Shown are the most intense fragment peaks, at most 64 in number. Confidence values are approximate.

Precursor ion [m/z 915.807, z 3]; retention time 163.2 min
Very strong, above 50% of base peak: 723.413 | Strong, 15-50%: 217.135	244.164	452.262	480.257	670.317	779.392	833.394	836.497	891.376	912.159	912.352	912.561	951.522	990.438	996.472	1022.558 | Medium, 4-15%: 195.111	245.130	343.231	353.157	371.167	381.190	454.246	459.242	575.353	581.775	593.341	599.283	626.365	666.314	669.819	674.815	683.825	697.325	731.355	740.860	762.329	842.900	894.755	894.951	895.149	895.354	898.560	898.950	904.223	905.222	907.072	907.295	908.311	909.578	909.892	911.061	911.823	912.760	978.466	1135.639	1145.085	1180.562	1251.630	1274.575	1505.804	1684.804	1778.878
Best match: LMPPMKNEPTTPSWLADIPPWVPK
Certainty: 90%
Other possibilities: none found
Elemental formula: C129H197N29O33S2 | Theoretical neutral mass: 2744.4070 Da | Share of listed intensity explained: 46% | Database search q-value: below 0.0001 | Neutral mass: 2744.399 Da
What each peak is:
| m/z | ion |
|---|---|
| 217.135 | a2 |
| 244.164 | y2 |
| 245.130 | b2 |
| 343.231 | y3 |
| 353.157 | int PSW-H2O |
| 371.167 | int PSW |
| 381.190 | int PPW |
| 454.246 | int PPMK |
| 480.257 | int PPWV |
| 626.365 | y5 |
| 670.317 | int PTTPSW |
| 697.325 | int PPMKNE |
| 723.413 | y6 |
| 836.497 | y7 |
| 951.522 | y8 |
| 1022.558 | y9 |
| 1135.639 | y10 |
| 1145.085 | y20-H2O++ |
| 1251.630 | b22++ |
| 1505.804 | y13 |

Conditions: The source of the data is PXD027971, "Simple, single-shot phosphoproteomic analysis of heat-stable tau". Organisms in this study: Macaca mulatta and Rattus norvegicus. The digesting enzyme was trypsin. What were the spectra measured on? Q Exactive.